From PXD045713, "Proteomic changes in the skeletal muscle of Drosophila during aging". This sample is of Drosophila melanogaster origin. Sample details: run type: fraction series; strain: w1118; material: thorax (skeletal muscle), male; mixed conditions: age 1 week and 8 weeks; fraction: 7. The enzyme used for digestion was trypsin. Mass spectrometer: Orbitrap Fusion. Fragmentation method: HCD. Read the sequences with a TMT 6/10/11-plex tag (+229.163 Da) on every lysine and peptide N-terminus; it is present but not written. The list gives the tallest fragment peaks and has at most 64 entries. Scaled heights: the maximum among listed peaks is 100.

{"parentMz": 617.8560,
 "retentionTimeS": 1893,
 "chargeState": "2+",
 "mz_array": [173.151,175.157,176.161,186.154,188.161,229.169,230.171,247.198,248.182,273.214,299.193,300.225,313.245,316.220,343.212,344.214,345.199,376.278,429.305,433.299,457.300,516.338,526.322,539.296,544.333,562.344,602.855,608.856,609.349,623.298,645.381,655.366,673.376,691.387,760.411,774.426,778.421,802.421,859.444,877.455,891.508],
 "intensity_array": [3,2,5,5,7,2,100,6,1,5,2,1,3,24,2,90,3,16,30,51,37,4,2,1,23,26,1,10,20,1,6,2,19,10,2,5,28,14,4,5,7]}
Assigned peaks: y1 = 376.278, y2 = 433.299, y3 = 562.344, y4 = 691.387, y5 = 778.421, y6 = 891.508, b1 = 344.214, b2 = 457.300, b3 = 544.333, b4 = 673.376, b5 = 802.421, b6 = 859.444, y5-18 = 760.411, b3-18 = 526.322, b4-18 = 655.366, a1 = 316.220, a2 = 429.305, a3 = 516.338, a4 = 645.381, a5 = 774.426, precursor-18^2 = 608.856, precursor-17^2 = 609.349, intact tag = 230.171
Assignment: NLSEEGK
How sure: 0.90
Not ruled out: NISEEGK - 0.10
Mods: only the fixed ones | Theoretical neutral mass: 1233.6971 Da | Error: +0.3 ppm | Intensity explained: 90% | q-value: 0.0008 | Neutral mass: 1233.697 Da